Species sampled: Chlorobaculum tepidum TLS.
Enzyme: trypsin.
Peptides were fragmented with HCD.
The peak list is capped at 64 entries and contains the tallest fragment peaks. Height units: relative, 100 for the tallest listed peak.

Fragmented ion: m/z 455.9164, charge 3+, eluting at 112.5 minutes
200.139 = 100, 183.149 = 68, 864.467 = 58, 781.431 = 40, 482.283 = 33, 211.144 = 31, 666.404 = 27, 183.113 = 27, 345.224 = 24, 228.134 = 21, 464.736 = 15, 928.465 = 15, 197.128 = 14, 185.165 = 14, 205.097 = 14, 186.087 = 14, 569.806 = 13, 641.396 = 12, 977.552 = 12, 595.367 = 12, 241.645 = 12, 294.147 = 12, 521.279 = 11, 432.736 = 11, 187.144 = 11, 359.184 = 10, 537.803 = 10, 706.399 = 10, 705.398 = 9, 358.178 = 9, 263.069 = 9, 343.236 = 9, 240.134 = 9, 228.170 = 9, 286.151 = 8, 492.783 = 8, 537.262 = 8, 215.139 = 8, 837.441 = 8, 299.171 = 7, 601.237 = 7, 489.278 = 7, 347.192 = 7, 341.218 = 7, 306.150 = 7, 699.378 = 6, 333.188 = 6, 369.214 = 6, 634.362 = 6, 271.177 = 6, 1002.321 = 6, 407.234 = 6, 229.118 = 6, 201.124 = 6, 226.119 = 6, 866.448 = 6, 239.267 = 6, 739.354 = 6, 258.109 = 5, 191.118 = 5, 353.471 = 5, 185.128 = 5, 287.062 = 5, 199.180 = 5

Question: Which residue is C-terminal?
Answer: The residue is arginine (R).

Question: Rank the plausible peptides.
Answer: NIPIM(+15.99)DAIHGLR
Confidence: 0.99
Other candidates: none in contention

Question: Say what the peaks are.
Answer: 200.139 a2, 228.134 b2, 241.645 y4++, 271.177 y2-NH3, 345.224 y3, 358.178 internal PIM(+15.99), 432.736 y8-CH4SO++, 464.736 y8++, 482.283 y4, 489.278 y9-CH4SO++, 521.279 y9++, 537.803 y10-CH4SO++, 569.806 y10++, 595.367 y5, 666.404 y6, 781.431 y7, 864.467 y8-CH4SO, 866.448 b8-H2O, 928.465 y8, 977.552 y9-CH4SO

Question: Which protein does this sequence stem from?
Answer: Succinate/fumarate oxidoreductase, iron-sulfur protein, putative (CT2041, Q8KAW0), residues 234 to 245.

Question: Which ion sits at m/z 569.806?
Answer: The peak at m/z 569.806 is assigned to y10++, which represents the last 10 residues (PIMDAIHGLR), charge 2+.

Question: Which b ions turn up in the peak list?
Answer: b2.

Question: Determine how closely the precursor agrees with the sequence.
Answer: m/z calculated: 455.9151. Resulting error: +2.9 ppm.